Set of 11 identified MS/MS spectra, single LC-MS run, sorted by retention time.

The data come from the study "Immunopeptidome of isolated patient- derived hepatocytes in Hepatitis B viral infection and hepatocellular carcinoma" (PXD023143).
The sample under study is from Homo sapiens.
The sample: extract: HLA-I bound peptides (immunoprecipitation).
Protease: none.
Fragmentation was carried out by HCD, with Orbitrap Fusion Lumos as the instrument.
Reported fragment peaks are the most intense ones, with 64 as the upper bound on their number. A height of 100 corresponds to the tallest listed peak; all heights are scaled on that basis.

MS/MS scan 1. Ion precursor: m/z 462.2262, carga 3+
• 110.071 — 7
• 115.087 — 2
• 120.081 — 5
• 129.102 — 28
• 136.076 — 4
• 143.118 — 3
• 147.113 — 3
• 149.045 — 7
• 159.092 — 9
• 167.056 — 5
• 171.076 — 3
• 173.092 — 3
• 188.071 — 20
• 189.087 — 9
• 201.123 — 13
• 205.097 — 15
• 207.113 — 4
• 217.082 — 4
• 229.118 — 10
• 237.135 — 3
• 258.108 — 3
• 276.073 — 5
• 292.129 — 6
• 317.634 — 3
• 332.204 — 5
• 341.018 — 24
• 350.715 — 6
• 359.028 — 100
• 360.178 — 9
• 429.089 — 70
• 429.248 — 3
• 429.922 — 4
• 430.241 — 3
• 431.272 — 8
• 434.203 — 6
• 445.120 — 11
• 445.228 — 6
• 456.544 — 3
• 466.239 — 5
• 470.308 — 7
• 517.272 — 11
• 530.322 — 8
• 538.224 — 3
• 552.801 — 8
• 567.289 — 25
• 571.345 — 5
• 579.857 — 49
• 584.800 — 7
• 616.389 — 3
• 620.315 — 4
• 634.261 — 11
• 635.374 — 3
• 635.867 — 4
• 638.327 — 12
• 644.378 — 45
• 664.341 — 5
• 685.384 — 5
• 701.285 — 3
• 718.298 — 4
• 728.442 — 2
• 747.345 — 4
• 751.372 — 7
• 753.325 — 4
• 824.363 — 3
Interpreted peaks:
- 466.24: y3 +QRY
- 567.29: y4 +T
- 638.33: y5 +A
- 584.80: y9 2+
- 217.08: b2 +SE
- 634.26: b5 +M(+15.99)RN
- 317.63: b5 2+
- 747.35: b6 +L
- 620.32: y5-H2O
- 552.80: y9-CH4SO 2+
- 189.09: a2
- 136.08: imm. Y
First choice: SEM(+15.99)RNLATQRY (confidence 90%)

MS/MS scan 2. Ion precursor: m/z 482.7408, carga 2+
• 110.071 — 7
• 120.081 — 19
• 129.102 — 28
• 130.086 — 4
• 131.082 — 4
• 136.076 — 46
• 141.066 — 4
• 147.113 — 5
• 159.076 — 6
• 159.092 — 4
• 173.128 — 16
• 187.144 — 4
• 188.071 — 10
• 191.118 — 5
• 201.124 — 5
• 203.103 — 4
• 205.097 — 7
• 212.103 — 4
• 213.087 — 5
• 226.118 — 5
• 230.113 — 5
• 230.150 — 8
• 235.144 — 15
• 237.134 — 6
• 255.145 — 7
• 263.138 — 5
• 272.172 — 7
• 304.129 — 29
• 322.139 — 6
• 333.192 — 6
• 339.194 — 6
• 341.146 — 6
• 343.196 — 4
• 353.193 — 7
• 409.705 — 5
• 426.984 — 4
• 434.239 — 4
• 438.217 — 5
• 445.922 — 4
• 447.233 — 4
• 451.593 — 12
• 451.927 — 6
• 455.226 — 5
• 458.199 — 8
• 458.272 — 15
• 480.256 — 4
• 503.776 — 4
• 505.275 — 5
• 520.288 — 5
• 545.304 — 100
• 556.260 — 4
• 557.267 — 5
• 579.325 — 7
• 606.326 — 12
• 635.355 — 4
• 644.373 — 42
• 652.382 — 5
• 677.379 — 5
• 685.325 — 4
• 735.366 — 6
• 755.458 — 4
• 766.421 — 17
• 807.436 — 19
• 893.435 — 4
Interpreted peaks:
- 205.10: y1 +W
- 333.19: y2 +K
- 434.24: y3 +T
- 505.28: y4 +A
- 606.33: y5 +T
- 735.37: y6 +E
- 893.44: y8 +GT
- 230.11: b3 +AGT
- 409.71: y7-H2O 2+
- 438.22: y8-H2O 2+
- 212.10: b3-H2O
- 341.15: b4-H2O
- 159.09: imm. W
First choice: AGTETATKW (confidence 90%)
Further peaks fit a co-eluting peptide: GTYVSSVPR, 2+, precursor 483.26. Ions: b2 159.08, y2 272.17, b3 322.14, y4 458.27, y5 545.30, y6 644.37, y7 807.44

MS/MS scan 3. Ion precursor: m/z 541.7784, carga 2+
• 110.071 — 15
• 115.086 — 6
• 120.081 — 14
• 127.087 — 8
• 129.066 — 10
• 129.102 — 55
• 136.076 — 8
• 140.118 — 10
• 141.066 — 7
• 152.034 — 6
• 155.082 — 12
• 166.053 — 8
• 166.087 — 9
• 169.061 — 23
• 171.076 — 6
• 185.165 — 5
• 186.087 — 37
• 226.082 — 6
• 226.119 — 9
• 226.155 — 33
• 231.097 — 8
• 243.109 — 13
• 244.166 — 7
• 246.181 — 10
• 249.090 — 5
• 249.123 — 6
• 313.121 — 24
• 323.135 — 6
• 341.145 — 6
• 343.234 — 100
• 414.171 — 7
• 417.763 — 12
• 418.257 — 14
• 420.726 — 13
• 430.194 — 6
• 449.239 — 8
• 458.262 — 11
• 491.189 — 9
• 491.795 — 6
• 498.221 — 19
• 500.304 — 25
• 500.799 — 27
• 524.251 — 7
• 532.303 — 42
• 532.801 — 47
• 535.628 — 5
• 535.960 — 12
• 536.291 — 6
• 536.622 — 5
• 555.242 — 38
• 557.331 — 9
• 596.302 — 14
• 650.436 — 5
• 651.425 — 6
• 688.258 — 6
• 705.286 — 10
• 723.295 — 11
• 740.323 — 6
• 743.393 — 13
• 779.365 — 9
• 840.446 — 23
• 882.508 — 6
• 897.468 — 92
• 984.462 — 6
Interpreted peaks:
- 246.18: y2 +KV
- 343.23: y3 +P
- 458.26: y4 +D
- 557.33: y5 +V
- 743.39: y7 +GE
- 840.45: y8 +P
- 420.73: y8 2+
- 897.47: y9 +G
- 449.24: y9 2+
- 186.09: b2 +GQ
- 243.11: b3 +G
- 740.32: b8
- 169.06: b2-NH3
- 226.08: b3-NH3
- 323.14: b4-NH3
- 723.30: b8-NH3
- 341.15: int GPGE
- 498.22: int PGEVD
First choice: GQGPGEVDPKV (confidence 99%)

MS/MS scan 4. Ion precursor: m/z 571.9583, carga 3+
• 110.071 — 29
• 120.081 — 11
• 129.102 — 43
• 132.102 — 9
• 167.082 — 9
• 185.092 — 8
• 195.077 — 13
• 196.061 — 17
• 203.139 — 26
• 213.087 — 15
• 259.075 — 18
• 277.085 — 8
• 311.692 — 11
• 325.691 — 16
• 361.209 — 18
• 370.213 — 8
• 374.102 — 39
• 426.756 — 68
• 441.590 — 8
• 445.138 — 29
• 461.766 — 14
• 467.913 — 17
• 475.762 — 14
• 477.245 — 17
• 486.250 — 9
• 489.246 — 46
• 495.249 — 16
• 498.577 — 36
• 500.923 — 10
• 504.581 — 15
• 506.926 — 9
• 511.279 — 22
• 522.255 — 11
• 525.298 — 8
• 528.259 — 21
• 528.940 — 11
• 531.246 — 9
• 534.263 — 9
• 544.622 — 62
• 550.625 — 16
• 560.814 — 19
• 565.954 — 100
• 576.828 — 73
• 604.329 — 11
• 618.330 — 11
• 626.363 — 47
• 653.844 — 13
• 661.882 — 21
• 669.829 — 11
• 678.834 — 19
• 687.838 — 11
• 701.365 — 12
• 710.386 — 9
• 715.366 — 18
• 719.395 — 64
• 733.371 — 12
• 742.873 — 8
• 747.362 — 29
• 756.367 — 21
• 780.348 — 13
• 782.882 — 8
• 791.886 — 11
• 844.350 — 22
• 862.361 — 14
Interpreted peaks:
- 132.10: y1 +I
- 203.14: y2 +A
- 426.76: y8 2+
- 576.83: y11 2+ +GKD
- 626.36: y12 2+ +V
- 661.88: y13 2+ +A
- 441.59: y13 3+
- 719.40: y14 2+ +D
- 528.94: y15 3+ +M(+15.99)
- 277.09: b2 +EM(+15.99)
- 862.36: b8
- 687.84: b13 2+
- 756.37: b14 2+ +H
- 791.89: b15 2+ +A
- 710.39: y14-H2O 2+
- 213.09: b2-CH4SO
- 259.08: b2-H2O
- 374.10: b3-H2O
- 445.14: b4-H2O
- 844.35: b8-H2O
- 678.83: b13-H2O 2+
- 747.36: b14-H2O 2+
- 782.88: b15-H2O 2+
- 550.63: precursor-CH4SO 3+
- 565.95: precursor-H2O 3+
- 110.07: imm. H
First choice: EM(+15.99)DAVGKDGRVISHAI (confidence 99%)

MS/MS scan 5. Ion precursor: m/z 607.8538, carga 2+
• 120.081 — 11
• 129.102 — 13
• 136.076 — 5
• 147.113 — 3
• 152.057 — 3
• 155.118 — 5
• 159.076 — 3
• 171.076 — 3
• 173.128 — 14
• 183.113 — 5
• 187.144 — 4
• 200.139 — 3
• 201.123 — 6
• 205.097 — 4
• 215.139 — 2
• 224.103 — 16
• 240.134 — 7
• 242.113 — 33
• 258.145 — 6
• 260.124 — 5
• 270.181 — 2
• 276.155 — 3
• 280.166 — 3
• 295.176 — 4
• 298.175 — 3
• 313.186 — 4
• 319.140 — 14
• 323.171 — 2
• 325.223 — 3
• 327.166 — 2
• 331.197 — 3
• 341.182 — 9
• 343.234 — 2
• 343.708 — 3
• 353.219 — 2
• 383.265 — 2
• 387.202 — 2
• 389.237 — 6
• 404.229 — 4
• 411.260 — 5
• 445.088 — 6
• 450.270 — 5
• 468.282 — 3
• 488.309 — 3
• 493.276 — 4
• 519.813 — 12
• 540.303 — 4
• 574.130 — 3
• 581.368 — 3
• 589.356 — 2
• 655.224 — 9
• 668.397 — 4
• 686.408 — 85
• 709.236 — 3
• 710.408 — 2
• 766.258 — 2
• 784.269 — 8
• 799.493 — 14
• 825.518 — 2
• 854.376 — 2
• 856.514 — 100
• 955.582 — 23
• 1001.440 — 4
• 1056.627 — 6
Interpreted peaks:
- 147.11: y1 +K
- 276.16: y2 +E
- 389.24: y3 +L
- 488.31: y4 +V
- 589.36: y5 +T
- 686.41: y6 +P
- 343.71: y6 2+
- 799.49: y7 +L
- 856.51: y8 +G
- 955.58: y9 +V
- 1056.63: y10 +T
- 159.08: b2 +AS
- 260.12: b3 +T
- 129.10: y1-H2O
- 258.15: y2-H2O
- 668.40: y6-H2O
- 519.81: y10-H2O 2+
- 242.11: b3-H2O
- 341.18: b4-H2O
- 173.13: int TV-CO
- 183.11: int TV-H2O
- 201.12: int TV
- 270.18: int VGL
- 280.17: int PTV-H2O
- 298.18: int PTV
- 411.26: int LPTV
- 540.30: int PTVLE
First choice: ASTVGLPTVLEK (confidence 99%)

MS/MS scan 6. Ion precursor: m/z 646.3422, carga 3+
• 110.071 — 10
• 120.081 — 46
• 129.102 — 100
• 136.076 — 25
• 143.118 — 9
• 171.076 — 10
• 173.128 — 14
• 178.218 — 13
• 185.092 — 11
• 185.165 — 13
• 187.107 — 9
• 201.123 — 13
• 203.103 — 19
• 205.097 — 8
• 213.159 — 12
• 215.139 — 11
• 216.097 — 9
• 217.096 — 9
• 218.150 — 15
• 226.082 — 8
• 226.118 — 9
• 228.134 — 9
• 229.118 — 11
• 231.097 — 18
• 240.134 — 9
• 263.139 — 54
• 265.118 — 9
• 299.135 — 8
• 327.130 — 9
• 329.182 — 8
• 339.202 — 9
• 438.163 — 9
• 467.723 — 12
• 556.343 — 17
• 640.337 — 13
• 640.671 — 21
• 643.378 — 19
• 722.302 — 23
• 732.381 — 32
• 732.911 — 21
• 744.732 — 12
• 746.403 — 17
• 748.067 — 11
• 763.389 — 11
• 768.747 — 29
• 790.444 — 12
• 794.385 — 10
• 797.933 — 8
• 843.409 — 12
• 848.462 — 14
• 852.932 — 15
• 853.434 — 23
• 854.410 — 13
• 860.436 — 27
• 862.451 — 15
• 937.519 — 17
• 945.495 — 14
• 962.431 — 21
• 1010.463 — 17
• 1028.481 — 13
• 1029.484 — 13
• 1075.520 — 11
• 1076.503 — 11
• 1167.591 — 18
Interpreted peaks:
- 218.15: y2 +KA
- 556.34: y5 +PLQ
- 643.38: y6 +S
- 790.44: y7 +F
- 937.52: y8 +F
- 732.91: y13 2+
- 860.44: b15 2+
- 201.12: y2-NH3
- 329.18: y3-NH3
- 226.08: b2-NH3
- 327.13: b3-NH3
- 640.34: precursor-H2O 3+
- 640.67: precursor-NH3 3+
- 339.20: int PLQ
- 120.08: imm. F
First choice: QNTEALQSKFFSPLQKA (confidence 90%)

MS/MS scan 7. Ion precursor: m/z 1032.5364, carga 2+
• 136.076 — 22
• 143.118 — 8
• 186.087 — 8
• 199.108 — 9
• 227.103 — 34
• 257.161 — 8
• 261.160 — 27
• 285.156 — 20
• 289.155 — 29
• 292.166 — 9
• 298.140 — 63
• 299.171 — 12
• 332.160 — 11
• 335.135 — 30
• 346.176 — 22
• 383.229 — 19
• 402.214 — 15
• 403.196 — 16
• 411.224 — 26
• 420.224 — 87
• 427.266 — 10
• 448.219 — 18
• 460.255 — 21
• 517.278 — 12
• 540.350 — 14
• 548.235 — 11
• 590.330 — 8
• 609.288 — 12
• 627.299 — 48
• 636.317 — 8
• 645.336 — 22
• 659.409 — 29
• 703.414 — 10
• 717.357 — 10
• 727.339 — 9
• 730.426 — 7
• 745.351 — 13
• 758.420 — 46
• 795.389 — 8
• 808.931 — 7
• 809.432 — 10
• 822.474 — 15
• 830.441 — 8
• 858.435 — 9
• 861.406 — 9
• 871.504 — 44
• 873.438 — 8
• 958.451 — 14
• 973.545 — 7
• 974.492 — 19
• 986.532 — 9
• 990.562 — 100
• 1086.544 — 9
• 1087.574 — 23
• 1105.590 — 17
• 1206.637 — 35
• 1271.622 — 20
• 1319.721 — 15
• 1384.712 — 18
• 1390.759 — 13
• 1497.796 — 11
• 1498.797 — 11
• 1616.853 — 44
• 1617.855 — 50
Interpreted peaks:
- 659.41: y6
- 822.47: y7 +Y
- 990.56: y9 +PA
- 1105.59: y10 +D
- 1206.64: y11 +T
- 1319.72: y12 +I
- 1390.76: y13 +A
- 1616.85: y15 +PE
- 808.93: y15 2+
- 285.16: b4
- 448.22: b5 +Y
- 745.35: b8 +PEA
- 858.44: b9 +I
- 973.55: y9-NH3
- 1087.57: y10-H2O
- 727.34: b8-H2O
- 143.12: a2
- 257.16: a4
- 420.22: a5
- 717.36: a8
- 830.44: a9
- 298.14: int PEA
- 299.17: int GQI
- 332.16: int PAY
- 411.22: int PEAI
- 427.27: int KGQI
- 460.26: int PAYK
- 517.28: int PAYKG
- 627.30: int PEAITD
- 645.34: int PAYKGQ
- 136.08: imm. Y
- 809.43: y15 2+ isotope
- 1617.86: y15 isotope
First choice: GLGGYPEAITDPAYKGQILT (confidence 90%)

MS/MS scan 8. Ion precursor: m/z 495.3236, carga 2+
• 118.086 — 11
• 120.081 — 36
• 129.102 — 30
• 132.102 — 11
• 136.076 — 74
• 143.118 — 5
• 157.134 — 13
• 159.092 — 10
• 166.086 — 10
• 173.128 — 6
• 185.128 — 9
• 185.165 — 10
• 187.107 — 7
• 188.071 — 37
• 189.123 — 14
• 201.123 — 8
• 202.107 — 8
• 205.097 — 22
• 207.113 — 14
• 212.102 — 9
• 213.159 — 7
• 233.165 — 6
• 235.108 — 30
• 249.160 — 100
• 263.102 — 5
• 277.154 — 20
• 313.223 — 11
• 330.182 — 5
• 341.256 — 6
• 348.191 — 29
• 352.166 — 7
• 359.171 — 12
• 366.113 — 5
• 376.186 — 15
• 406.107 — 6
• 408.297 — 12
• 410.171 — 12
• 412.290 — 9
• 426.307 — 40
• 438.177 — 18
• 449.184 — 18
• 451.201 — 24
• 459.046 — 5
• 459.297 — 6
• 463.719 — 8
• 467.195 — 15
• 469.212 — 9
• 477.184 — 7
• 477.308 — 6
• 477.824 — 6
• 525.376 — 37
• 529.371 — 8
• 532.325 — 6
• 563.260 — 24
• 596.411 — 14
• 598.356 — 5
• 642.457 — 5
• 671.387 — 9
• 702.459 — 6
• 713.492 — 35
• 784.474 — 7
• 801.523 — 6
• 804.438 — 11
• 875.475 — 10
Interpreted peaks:
- 118.09: y1 +V
- 189.12: y2 +A
- 529.37: y5 +KLV
- 642.46: y6 +L
- 713.49: y7 +A
- 277.15: b2 +YI
- 348.19: b3 +A
- 702.46: b6 +LKL
- 801.52: b7 +V
- 330.18: b3-H2O
- 249.16: a2
- 341.26: int KLV
- 412.29: int KLVA
- 136.08: imm. Y
First choice: YIALKLVAV (confidence 99%)
Further peaks fit a co-eluting peptide: IAKIPNFW, 2+, precursor 494.78. Ions: b2 185.13, y1 205.10, b3 313.22, y2 352.17, b4 426.31, y4 563.26, b7 784.47, y6 804.44, y7 875.48

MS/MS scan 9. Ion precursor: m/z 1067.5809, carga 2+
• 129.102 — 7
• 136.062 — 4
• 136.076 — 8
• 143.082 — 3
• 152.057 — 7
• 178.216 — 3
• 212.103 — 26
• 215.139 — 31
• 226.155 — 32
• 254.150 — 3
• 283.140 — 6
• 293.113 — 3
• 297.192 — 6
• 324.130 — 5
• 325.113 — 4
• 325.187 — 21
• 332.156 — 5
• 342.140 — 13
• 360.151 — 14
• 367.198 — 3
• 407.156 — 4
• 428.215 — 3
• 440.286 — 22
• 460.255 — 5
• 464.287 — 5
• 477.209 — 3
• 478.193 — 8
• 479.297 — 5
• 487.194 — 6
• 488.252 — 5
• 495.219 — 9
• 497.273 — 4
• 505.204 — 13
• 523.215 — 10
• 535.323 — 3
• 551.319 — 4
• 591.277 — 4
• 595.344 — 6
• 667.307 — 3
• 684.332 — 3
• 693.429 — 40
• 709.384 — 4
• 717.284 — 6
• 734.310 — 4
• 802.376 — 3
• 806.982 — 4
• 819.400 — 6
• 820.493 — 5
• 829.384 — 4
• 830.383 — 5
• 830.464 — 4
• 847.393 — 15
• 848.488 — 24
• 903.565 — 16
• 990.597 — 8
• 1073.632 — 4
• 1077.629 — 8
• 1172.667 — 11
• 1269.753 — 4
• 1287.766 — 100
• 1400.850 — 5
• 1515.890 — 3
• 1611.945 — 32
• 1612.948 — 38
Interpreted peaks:
- 215.14: y2 +PV
- 440.29: y4 +PK
- 693.43: y7 +PGV
- 903.57: y9 +PL
- 990.60: y10 +S
- 1077.63: y11 +S
- 1287.77: y13 +PL
- 1400.85: y14 +I
- 1611.95: y16 +PN
- 360.15: b5
- 523.22: b6 +Y
- 734.31: b8 +PN
- 847.39: b9 +I
- 1269.75: y13-H2O
- 342.14: b5-H2O
- 505.20: b6-H2O
- 717.28: b8-NH3
- 829.38: b9-H2O
- 332.16: a5
- 495.22: a6
- 819.40: a9
- 212.10: int PN
- 226.16: int PK
- 254.15: int PGV
- 325.19: int PNI
- 464.29: int PLPGV
- 479.30: int PGVPK
- 488.25: int YPNI
- 535.32: int PNIPL
- 595.34: int PLSSPL
- 136.08: imm. Y
- 1612.95: y16 isotope
First choice: SSGGAYPNIPLSSPLPGVPKPV (confidence 90%)

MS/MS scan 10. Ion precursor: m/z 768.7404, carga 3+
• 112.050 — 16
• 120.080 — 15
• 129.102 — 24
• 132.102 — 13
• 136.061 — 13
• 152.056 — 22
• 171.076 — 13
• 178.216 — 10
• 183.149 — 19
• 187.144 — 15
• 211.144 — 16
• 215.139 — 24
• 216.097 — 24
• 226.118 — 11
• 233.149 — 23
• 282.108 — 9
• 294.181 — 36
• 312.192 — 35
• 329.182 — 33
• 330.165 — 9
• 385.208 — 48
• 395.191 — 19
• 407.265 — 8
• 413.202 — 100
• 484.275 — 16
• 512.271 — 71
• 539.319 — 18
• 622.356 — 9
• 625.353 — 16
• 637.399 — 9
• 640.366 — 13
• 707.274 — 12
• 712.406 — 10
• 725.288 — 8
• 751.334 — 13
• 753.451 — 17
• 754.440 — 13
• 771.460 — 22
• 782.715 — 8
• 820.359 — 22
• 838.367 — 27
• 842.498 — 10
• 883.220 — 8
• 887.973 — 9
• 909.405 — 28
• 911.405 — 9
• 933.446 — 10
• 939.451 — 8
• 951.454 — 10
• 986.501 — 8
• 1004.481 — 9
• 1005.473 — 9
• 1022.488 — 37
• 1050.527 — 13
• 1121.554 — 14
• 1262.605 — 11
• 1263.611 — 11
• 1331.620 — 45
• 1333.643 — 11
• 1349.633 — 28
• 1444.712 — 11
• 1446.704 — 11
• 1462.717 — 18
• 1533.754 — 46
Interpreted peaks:
- 132.10: y1 +I
- 233.15: y2 +T
- 771.46: y7
- 842.50: y8 +A
- 413.20: b4
- 512.27: b5 +V
- 625.35: b6 +I
- 1262.61: b12
- 1349.63: b13 +S
- 1462.72: b14 +L
- 1533.75: b15 +A
- 215.14: y2-H2O
- 329.18: y3-H2O
- 330.17: y3-NH3
- 753.45: y7-H2O
- 754.44: y7-NH3
- 887.97: y17-H2O 2+
- 282.11: b3-H2O
- 395.19: b4-H2O
- 1331.62: b13-H2O
- 1444.71: b14-H2O
- 171.08: a2
- 385.21: a4
- 484.28: a5
- 183.15: int PI-CO
- 211.14: int PI
- 216.10: int NT
- 294.18: int PIT-H2O
- 312.19: int PIT
- 539.32: int PITLN
- 640.37: int PITLNT
- 1263.61: b12 isotope
First choice: (-17.03)-QSTLVIAEHANDSLAPITLNTI (confidence 90%)

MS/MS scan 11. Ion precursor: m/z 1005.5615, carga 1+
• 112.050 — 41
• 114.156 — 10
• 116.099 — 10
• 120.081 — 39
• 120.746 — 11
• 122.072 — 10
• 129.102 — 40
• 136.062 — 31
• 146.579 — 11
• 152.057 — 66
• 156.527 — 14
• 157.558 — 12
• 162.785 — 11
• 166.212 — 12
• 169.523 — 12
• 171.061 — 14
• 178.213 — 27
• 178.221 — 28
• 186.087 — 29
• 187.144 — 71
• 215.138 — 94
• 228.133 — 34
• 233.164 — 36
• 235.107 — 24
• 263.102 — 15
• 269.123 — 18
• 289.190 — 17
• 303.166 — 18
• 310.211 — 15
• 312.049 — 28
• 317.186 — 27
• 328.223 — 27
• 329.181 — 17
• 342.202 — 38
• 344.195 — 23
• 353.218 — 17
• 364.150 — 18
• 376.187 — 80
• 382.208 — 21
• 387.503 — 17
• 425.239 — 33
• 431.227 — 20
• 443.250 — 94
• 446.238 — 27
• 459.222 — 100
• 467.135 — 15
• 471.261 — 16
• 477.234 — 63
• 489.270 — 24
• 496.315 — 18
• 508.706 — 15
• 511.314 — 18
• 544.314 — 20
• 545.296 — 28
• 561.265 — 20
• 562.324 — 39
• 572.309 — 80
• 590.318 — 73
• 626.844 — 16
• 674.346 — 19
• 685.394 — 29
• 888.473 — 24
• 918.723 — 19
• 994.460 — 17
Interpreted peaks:
- 303.17: y3 +NAV
- 215.14: b2 +TL
- 328.22: b3 +L
- 443.25: b4 +D
- 590.32: b5 +F
- 888.47: b8 +INA
- 425.24: b4-H2O
- 572.31: b5-H2O
- 685.39: b6-H2O
- 187.14: a2
- 562.32: a5
- 342.20: int LLD
- 376.19: int LDF
- 446.24: int FINA
- 489.27: int LLDF
- 120.08: imm. F
First choice: TLLDFINAV (confidence 99%)